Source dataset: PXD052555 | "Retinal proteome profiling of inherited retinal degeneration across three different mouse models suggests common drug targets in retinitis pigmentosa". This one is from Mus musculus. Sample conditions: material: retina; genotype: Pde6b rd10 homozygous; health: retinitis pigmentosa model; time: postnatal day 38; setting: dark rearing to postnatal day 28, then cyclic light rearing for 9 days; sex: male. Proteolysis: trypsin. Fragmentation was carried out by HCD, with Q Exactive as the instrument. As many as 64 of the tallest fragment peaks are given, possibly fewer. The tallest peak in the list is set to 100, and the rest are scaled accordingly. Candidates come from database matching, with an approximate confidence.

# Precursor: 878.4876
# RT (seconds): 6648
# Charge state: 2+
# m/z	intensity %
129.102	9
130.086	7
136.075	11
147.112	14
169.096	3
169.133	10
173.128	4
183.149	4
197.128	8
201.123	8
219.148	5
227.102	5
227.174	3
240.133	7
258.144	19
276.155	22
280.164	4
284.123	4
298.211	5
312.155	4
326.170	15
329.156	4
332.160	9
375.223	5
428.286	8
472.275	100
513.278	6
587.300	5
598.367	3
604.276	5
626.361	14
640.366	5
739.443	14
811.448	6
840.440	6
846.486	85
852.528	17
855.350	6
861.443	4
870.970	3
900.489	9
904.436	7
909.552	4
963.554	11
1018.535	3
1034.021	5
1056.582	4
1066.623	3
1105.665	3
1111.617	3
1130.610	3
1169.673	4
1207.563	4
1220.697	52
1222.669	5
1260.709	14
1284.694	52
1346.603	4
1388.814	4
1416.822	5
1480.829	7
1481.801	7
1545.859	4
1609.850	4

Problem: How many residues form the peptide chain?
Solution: A total of 16 residues.

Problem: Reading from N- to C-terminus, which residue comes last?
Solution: The residue is lysine (K).

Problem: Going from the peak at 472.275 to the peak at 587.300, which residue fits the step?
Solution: They sit 115.025 apart, and that matches aspartate (D) (residue mass 115.027).

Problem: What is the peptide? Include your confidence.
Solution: GRDLAILLGM[Oxidation]LDPVEK
Chance of being right: 0.99
Not ruled out: none in contention

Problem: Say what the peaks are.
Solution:
* 147.11 = y1
* 276.16 = y2
* 375.22 = y3
* 472.28 = y4
* 587.30 = y5
* 904.44 = y8
* 1130.61 = y10
* 329.16 = b3
* 513.28 = b5
* 626.36 = b6
* 739.44 = b7
* 852.53 = b8
* 909.55 = b9
* 1056.58 = b10
* 1169.67 = b11
* 1284.69 = b12
* 1480.83 = b14
* 1609.85 = b15
* 129.10 = y1-H2O
* 130.09 = y1-NH3
* 258.14 = y2-H2O
* 840.44 = y8-CH4SO
* 1105.67 = b11-CH4SO
* 1220.70 = b12-CH4SO
* 1416.82 = b14-CH4SO
* 1545.86 = b15-CH4SO
* 598.37 = a6
* 846.49 = prec-CH4SO²⁺
* 169.13 = int PV-CO
* 197.13 = int PV
* 227.17 = int IL
* 298.21 = int LAI
* 312.16 = int DPV
* 326.17 = int LDP

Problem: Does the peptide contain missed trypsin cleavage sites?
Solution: The number of missed sites is 1: after R2.

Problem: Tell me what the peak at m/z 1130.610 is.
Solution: The ion observed at m/z 1130.610 is y10. It represents the last 10 residues (LLGMLDPVEK), charge 1+.